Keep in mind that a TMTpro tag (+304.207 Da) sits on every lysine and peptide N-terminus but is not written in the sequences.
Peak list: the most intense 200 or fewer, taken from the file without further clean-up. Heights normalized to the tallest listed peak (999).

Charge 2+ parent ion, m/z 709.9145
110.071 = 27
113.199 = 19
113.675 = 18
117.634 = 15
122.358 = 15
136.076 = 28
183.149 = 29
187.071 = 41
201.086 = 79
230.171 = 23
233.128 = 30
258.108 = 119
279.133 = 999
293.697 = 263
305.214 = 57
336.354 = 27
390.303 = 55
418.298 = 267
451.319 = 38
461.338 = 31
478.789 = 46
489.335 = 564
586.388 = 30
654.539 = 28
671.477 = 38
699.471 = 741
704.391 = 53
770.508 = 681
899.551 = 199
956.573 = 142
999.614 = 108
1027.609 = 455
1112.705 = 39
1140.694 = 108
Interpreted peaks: 279.133 y2, 418.298 b1, 489.335 b2, 586.388 b3, 699.471 b4, 770.508 b5, 899.551 b6, 956.573 b7, 1027.609 b8, 1140.694 b9, 390.303 a1, 461.338 a2, 671.477 a4, 999.614 a8, 1112.705 a9, 187.071 internal EG, 201.086 internal AE, 258.108 internal AEG, 136.076 immonium Y, 305.214 intact tag
Sequence: IAPLAEGALPY (firm, 99%)
PTMs: only the fixed ones
Elemental formula: C61[13C]7H108N12[15N]2O18
Calculated mass: 1417.8142 Da
Precursor error: +0.2 ppm
Bond coverage: 9 of 10
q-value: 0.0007
From protein: Electrogenic aspartate/glutamate antiporter SLC25A12, mitochondrial (Slc25a12, Q8BH59)
Protein positions: 292-302
Taxon: Mus musculus
Specificity: one end was not made by the enzyme

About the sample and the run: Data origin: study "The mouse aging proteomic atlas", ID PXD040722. The sample comes from Mus musculus. Sample conditions: strain: C57BL/6J; genotype: wild type; mixed in run: ages 6, 15, 24 and 30 months. Proteins were cut into peptides with trypsin. The spectra were recorded on Orbitrap Fusion Lumos.